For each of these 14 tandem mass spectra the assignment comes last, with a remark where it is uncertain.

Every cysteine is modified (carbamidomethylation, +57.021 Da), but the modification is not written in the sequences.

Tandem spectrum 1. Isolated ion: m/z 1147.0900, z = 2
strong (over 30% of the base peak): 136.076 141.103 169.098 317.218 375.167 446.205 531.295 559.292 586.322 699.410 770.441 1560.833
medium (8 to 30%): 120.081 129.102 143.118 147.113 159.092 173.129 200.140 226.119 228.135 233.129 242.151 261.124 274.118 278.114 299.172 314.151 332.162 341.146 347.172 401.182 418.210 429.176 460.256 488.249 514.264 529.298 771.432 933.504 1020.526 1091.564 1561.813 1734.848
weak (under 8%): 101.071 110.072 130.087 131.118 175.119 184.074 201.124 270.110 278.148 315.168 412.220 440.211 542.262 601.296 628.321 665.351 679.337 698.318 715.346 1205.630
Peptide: APYNISSPTSALASYALGPDGLK (confident)
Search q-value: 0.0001
Organism: Neurospora crassa
Assigned peaks: 147.113 y1, 317.218 y3, 529.298 y5, 586.322 y6, 699.410 y7, 770.441 y8, 933.504 y9, 1020.526 y10, 1091.564 y11, 1560.833 y16, 169.098 b2, 332.162 b3, 446.205 b4, 559.292 b5, 129.102 y1-H2O, 130.087 y1-NH3, 314.151 b3-H2O, 429.176 b4-NH3, 542.262 b5-NH3, 628.321 b6-H2O, 715.346 b7-H2O, 141.103 a2, 418.210 a4, 531.295 a5, 173.129 int. IS-CO, 200.140 int. NI-CO, 201.124 int. IS, 228.135 int. NI, 233.129 int. PY-CO, 242.151 int. ALG, 261.124 int. PY, 270.110 int. GPD, 278.114 int. YN, 315.168 int. NIS, 375.167 int. PYN, 488.249 int. PYNI, 136.076 imm. Y

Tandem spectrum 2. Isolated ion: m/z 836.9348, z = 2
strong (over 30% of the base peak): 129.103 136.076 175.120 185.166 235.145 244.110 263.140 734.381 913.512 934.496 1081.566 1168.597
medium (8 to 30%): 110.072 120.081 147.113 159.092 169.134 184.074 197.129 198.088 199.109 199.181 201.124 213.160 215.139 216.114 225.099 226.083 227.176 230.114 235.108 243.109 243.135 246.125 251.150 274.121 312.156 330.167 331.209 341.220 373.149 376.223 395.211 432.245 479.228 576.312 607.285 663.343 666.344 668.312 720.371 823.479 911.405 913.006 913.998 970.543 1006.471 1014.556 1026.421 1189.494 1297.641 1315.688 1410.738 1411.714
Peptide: YVLESFVTASSNSLR (confident)
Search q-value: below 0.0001
Organism: Neurospora crassa
Assigned peaks: 175.120 y1, 576.312 y5, 663.343 y6, 734.381 y7, 934.496 y9, 1081.566 y10, 1168.597 y11, 1297.641 y12, 1410.738 y13, 263.140 b2, 376.223 b3, 235.145 a2, 185.166 int. VL-CO, 201.124 int. VT, 213.160 int. VL, 215.139 int. LE-CO, 235.108 int. SF, 243.135 int. LE, 312.156 int. LES-H2O, 330.167 int. LES, 120.081 imm. F, 136.076 imm. Y

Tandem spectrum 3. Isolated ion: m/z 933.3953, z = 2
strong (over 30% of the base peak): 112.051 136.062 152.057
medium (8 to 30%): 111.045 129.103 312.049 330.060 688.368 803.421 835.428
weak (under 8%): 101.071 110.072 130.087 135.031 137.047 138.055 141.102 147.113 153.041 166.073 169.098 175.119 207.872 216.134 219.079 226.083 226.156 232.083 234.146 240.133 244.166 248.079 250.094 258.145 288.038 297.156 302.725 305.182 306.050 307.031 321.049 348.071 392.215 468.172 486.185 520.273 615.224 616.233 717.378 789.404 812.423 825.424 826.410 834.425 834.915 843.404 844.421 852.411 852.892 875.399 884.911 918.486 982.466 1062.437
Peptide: AM[+15.9949]PS[+79.9663]RSLS[+79.9663]ATPAQSASK (unlikely); alternatively AM[+15.9949]PSRS[+79.9663]LS[+79.9663]ATPAQSASK (unlikely); alternatively AM[+15.9949]PSRSLS[+79.9663]AT[+79.9663]PAQSASK (unlikely); alternatively AM[+15.9949]PS[+79.9663]RS[+79.9663]LSATPAQSASK (unlikely)
Positional isomers that this scan does not fully resolve.
Assigned peaks for the leading candidate: 147.113 y1, 234.146 y2, 305.182 y3, 392.215 y4, 520.273 y5, 688.368 y7, 789.404 y8, 219.079 b2, 129.103 y1-H2O, 130.087 y1-NH3, 216.134 y2-H2O, 101.071 imm. Q

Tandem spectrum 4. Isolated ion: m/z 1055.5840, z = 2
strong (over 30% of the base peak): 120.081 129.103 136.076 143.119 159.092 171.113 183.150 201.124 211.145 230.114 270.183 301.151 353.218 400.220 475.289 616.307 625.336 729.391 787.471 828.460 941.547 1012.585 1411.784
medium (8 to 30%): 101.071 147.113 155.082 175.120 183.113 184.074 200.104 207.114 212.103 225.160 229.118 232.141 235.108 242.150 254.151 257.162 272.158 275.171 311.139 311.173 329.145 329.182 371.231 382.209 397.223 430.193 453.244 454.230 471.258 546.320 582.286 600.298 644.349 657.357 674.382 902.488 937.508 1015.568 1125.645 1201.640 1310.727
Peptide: VAVTQAEPIWLDLQASIQK (confident)
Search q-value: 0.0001
Organism: Neurospora crassa
Assigned peaks: 147.113 y1, 275.171 y2, 475.289 y4, 546.320 y5, 674.382 y6, 787.471 y7, 902.488 y8, 1015.568 y9, 1201.640 y10, 1411.784 y12, 171.113 b2, 270.183 b3, 371.231 b4, 129.103 y1-H2O, 257.162 y2-H2O, 657.357 y6-NH3, 353.218 b4-H2O, 143.119 a2, 254.151 int. AVT-H2O, 272.158 int. AVT, 301.151 int. TQA, 311.173 int. VTQ-H2O, 329.145 int. QAE, 329.182 int. VTQ, 397.223 int. PIW, 400.220 int. AVTQ, 430.193 int. TQAE, 625.336 int. PIWLD, 101.071 imm. Q, 159.092 imm. W

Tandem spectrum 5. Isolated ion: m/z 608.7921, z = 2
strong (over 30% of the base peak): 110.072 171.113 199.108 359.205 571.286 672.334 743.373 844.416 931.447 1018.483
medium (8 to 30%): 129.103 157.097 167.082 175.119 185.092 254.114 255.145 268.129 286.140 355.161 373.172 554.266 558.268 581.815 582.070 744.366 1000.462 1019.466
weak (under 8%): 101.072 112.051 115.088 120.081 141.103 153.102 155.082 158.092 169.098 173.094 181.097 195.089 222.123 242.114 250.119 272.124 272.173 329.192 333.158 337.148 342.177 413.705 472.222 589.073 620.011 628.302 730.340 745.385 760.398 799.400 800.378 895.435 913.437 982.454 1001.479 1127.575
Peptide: TPSSTATPDSPR (confident)
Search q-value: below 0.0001
Organism: Neurospora crassa
Assigned peaks: 175.119 y1, 272.173 y2, 359.205 y3, 571.286 y5, 672.334 y6, 743.373 y7, 844.416 y8, 931.447 y9, 1018.483 y10, 558.268 y11++, 199.108 b2, 286.140 b3, 373.172 b4, 158.092 y1-NH3, 255.145 y2-NH3, 342.177 y3-NH3, 413.705 y8-H2O++, 913.437 y9-H2O, 1000.462 y10-H2O, 181.097 b2-H2O, 268.129 b3-H2O, 355.161 b4-H2O, 628.302 b7-H2O, 171.113 a2, 155.082 int. TA-H2O, 157.097 int. PS-CO, 167.082 int. PS-H2O, 173.094 int. TA, 185.092 int. PS, 254.114 int. PSS-H2O, 272.124 int. PSS

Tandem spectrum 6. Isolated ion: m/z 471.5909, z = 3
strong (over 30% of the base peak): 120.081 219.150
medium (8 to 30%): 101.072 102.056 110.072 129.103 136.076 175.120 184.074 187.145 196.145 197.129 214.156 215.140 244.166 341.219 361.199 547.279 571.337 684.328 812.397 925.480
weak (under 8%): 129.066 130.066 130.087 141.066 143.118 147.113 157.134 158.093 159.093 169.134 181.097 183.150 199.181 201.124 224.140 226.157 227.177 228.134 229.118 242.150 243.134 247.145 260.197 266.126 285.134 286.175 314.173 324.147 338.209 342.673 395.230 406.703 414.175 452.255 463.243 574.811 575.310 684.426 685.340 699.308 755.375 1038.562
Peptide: FVQLLGAHWWR (confident)
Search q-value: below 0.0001
Organism: Neurospora crassa
Assigned peaks: 175.120 y1, 361.199 y2, 547.279 y3, 342.673 y4++, 755.375 y5, 812.397 y6, 406.703 y6++, 925.480 y7, 463.243 y7++, 1038.562 y8, 247.145 b2, 158.093 y1-NH3, 219.150 a2, 129.066 int. GA, 199.181 int. LL-CO, 214.156 int. QL-CO, 227.177 int. LL, 228.134 int. VQ, 242.150 int. QL, 266.126 int. GAH, 324.147 int. HW, 341.219 int. VQL, 101.072 imm. Q, 110.072 imm. H, 120.081 imm. F, 159.093 imm. W

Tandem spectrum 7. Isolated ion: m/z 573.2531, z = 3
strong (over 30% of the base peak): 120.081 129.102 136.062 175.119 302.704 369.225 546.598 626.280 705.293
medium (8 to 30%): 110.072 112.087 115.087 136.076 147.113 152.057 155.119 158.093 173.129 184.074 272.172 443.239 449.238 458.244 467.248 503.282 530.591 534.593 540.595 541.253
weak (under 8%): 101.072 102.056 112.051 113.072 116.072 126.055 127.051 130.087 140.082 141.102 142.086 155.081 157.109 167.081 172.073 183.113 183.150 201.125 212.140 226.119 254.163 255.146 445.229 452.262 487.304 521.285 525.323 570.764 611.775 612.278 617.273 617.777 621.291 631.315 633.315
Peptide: GNDRFDYGRST[+79.9663]PPR (probable); alternatively GNDRFDYGRS[+79.9663]TPPR (unlikely)
Positional isomers that this scan does not fully resolve.
Organism: Neurospora crassa
Assigned peaks for the leading candidate: 175.119 y1, 272.172 y2, 369.225 y3, 172.073 b2, 705.293 b6, 541.253 b9++, 157.109 y1-H2O, 158.093 y1-NH3, 254.163 y2-H2O, 255.146 y2-NH3, 452.262 y4-H3PO4, 458.244 y8-H3PO4++, 626.280 b11-H3PO4++, 540.595 p-H3PO4+++, 112.087 imm. R-NH3, 120.081 imm. F, 136.076 imm. Y

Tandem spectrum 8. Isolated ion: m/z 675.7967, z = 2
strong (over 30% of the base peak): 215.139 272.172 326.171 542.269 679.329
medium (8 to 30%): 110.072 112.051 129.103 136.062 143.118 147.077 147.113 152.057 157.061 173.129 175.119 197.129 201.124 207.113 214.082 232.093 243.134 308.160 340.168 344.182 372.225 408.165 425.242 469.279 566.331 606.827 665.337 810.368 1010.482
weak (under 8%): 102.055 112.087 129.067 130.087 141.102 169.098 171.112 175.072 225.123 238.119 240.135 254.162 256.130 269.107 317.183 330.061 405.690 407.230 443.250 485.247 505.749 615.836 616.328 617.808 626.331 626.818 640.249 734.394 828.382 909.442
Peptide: EITVMHGSGS[+79.9663]PR (probable); alternatively EITVMHGS[+79.9663]GSPR (unlikely)
Positional isomers that this scan does not fully resolve.
Organism: Neurospora crassa
Assigned peaks for the leading candidate: 175.119 y1, 272.172 y2, 640.249 y6, 243.134 b2, 344.182 b3, 443.250 b4, 254.162 y2-H2O, 485.247 y5-H3PO4, 542.269 y6-H3PO4, 679.329 y7-H3PO4, 340.168 y7-H3PO4++, 810.368 y8-H3PO4, 405.690 y8-H3PO4++, 909.442 y9-H3PO4, 1010.482 y10-H3PO4, 505.749 y10-H3PO4++, 225.123 b2-H2O, 326.171 b3-H2O, 425.242 b4-H2O, 102.055 a1, 215.139 a2, 173.129 int. TV-CO, 201.124 int. TV, 269.107 int. MH, 110.072 imm. H, 112.087 imm. R-NH3

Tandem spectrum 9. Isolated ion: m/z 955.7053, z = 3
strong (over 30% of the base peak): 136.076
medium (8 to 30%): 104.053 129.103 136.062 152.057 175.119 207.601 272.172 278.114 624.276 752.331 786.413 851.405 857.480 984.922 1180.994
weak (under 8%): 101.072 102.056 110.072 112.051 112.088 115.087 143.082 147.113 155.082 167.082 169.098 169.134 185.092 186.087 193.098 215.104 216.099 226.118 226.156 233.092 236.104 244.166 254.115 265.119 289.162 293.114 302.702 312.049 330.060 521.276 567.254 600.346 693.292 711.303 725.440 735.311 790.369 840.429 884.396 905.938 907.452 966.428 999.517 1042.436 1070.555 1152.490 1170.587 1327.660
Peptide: GGYEGGYDGSRPES[+79.9663]DEYDVQGGYGDR (possible); alternatively GGYEGGYDGS[+79.9663]RPESDEYDVQGGYGDR (unlikely)
Positional isomers that this scan does not fully resolve.
Organism: Neurospora crassa
Assigned peaks for the leading candidate: 175.119 y1, 567.254 y5, 624.276 y6, 752.331 y7, 851.405 y8, 966.428 y9, 278.114 b3, 735.311 y7-NH3, 984.922 y18-H3PO4++, 1042.436 y19-H3PO4++, 1180.994 y22-H3PO4++, 186.087 int. QG, 215.104 int. DV, 265.119 int. YE-CO, 293.114 int. YE, 101.072 imm. Q, 102.056 imm. E, 112.088 imm. R-NH3, 136.076 imm. Y

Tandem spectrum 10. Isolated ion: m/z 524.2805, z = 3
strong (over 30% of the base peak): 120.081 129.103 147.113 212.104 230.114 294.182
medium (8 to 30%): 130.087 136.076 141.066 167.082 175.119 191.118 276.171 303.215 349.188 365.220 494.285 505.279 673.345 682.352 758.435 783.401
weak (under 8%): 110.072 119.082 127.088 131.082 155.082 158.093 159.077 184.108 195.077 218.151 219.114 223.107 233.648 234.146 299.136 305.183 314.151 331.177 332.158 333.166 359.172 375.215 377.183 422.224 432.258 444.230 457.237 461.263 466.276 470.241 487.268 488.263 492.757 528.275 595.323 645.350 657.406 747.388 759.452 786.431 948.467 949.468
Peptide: RTLASKYEAFDAAK (possible)
Assigned peaks: 147.113 y1, 218.151 y2, 657.406 b6, 129.103 y1-H2O, 130.087 y1-NH3, 120.081 imm. F, 136.076 imm. Y

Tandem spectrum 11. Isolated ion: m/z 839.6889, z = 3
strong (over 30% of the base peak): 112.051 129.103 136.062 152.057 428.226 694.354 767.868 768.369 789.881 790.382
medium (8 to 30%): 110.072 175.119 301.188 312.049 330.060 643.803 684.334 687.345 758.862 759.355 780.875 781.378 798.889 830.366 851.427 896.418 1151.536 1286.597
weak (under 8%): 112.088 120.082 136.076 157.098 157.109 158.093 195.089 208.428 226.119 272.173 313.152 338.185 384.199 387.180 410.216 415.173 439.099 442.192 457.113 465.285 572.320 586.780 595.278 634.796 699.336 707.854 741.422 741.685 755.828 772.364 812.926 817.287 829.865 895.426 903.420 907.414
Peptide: VGS[+79.9663]SEEGS[+79.9663]PLKPSGAATDDRDGPK (possible); alternatively VGSS[+79.9663]EEGS[+79.9663]PLKPSGAATDDRDGPK (possible)
Positional isomers that this scan does not fully resolve.
Organism: Neurospora crassa
Assigned peaks for the leading candidate: 301.188 y3, 572.320 y5, 687.345 y6, 903.420 y8, 595.278 y12++, 1286.597 y13, 643.803 y13++, 707.854 y14++, 812.926 y16++, 896.418 y17++, 157.098 b2, 634.796 y13-H2O++, 699.336 y14-NH3++, 226.119 b3-H3PO4, 313.152 b4-H3PO4, 442.192 b5-H3PO4, 129.103 a2, 112.088 imm. R-NH3

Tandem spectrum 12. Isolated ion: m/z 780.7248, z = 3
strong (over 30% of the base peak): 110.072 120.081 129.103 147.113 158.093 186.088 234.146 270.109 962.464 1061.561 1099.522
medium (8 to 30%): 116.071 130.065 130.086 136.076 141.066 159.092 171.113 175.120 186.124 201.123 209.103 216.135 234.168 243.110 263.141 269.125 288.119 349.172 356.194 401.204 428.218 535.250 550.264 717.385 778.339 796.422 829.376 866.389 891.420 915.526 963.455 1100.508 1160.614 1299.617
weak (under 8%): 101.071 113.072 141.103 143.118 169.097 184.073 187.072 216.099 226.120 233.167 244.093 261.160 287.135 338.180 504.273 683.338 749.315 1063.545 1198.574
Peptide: NATDGKNQLVTVHALNEWDSK (confident)
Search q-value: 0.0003
Organism: Neurospora crassa
Assigned peaks: 147.113 y1, 234.146 y2, 349.172 y3, 535.250 y4, 778.339 y6, 891.420 y7, 962.464 y8, 1099.522 y9, 550.264 y9++, 1198.574 y10, 1299.617 y11, 186.088 b2, 287.135 b3, 829.376 b8, 129.103 y1-H2O, 130.086 y1-NH3, 216.135 y2-H2O, 269.125 b3-H2O, 270.109 b3-NH3, 158.093 a2, 186.124 int. GK, 201.123 int. VT, 209.103 int. HA, 216.099 int. NE-CO, 243.110 int. NQ, 244.093 int. NE, 288.119 int. ATD, 338.180 int. TVH, 356.194 int. NQL, 101.071 imm. Q, 110.072 imm. H, 159.092 imm. W

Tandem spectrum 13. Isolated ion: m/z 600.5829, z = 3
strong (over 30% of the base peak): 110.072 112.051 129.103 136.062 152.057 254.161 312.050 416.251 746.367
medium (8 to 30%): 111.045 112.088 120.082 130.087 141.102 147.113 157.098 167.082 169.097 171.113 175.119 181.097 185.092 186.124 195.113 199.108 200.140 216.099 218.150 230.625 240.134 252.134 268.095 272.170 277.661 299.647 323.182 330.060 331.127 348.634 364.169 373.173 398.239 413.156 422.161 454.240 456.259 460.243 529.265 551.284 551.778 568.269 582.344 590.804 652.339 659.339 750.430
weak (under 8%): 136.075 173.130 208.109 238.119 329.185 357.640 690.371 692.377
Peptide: RPS[+79.9663]HSS[+79.9663]ELSGADPTAK (possible); alternatively RPS[+79.9663]HS[+79.9663]SELSGADPTAK (possible)
Positional isomers that this scan does not fully resolve.
Organism: Neurospora crassa
Assigned peaks for the leading candidate: 147.113 y1, 218.150 y2, 416.251 y4, 659.339 y7, 746.367 y8, 254.161 b2, 129.103 y1-H2O, 130.087 y1-NH3, 200.140 y2-H2O, 398.239 y4-H2O, 529.265 y11-H3PO4++, 323.182 b3-H3PO4, 460.243 b4-H3PO4, 230.625 b4-H3PO4++, 357.640 b6-H3PO4++, 422.161 b7-H3PO4++, 216.099 int. SGA, 329.185 int. LSGA, 331.127 int. SGAD, 110.072 imm. H, 112.088 imm. R-NH3

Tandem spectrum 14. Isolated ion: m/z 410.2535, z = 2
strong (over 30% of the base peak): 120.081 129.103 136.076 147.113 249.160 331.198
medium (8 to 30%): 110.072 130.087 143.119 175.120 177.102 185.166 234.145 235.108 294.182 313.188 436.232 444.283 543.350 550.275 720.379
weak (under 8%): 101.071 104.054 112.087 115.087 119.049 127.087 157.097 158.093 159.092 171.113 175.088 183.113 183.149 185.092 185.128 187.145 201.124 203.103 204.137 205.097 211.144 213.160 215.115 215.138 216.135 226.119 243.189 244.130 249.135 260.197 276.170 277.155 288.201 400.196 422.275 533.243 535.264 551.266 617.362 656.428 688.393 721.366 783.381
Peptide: YIVLPSK (confident)
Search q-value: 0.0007
Organism: Neurospora crassa
Assigned peaks: 147.113 y1, 234.145 y2, 331.198 y3, 444.283 y4, 543.350 y5, 277.155 b2, 129.103 y1-H2O, 130.087 y1-NH3, 216.135 y2-H2O, 313.188 y3-H2O, 249.160 a2, 157.097 int. PS-CO, 183.149 int. LP-CO, 185.092 int. PS, 185.166 int. IV-CO, 211.144 int. LP, 213.160 int. IV, 136.076 imm. Y

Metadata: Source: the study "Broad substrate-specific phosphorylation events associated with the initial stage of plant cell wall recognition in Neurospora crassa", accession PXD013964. Sample origin: Neurospora crassa. Cleaved with trypsin. Instrument for these spectra: Q Exactive.